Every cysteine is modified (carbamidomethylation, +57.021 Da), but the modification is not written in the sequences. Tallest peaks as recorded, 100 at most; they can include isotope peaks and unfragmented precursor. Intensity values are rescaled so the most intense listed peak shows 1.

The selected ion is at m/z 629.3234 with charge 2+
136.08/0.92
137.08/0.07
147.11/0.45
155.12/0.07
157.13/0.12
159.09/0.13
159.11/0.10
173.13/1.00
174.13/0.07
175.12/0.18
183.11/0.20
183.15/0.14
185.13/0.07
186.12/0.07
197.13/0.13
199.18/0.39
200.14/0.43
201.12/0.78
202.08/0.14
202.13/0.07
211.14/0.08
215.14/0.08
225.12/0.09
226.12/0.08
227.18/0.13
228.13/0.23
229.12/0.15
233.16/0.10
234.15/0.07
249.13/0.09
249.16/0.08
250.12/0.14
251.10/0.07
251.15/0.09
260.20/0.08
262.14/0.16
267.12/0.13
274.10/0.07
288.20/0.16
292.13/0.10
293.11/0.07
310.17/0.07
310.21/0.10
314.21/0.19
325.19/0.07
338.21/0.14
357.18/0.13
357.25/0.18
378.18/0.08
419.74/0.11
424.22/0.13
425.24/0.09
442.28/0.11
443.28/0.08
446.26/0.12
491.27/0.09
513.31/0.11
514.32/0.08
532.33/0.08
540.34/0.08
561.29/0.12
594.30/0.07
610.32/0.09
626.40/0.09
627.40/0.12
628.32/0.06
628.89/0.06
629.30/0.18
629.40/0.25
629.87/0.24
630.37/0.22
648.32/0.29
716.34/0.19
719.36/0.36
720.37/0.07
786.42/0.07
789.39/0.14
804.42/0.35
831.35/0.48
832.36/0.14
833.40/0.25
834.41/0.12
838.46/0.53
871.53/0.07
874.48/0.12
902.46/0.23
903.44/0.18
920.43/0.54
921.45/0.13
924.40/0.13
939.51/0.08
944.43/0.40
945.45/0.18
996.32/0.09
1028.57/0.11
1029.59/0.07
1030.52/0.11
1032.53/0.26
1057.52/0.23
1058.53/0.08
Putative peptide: SLLIDYENYK
ID confidence: confident, 99%
Other possibilities: none
Elemental formula: C58H88N12O19
Intensity explained: 31%
Peak annotations:
147.11  y1 +K
424.22  y3 +NY
716.34  y5 +YE
831.35  y6 +D
944.43  y7 +I
1057.52  y8 +L
201.12  b2 +SL
314.21  b3 +L
183.11  b2-H2O
173.13  a2
136.08  immonium Y
137.08  immonium Y iso1
174.13  a2 iso1
202.13  b2 iso1
945.45  y7 iso1
1058.53  y8 iso1

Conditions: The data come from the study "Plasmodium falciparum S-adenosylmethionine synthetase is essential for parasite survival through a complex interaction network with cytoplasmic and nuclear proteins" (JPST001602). Sample details: organism: Plasmodium falciparum; strain: NF54; extract: streptavidin pull-down of biotinylated proteins; method: nanoLC-MS/MS Orbitrap Exploris 480 DDA positive mode. The proteins underwent trypsin digestion. Fragmented using HCD.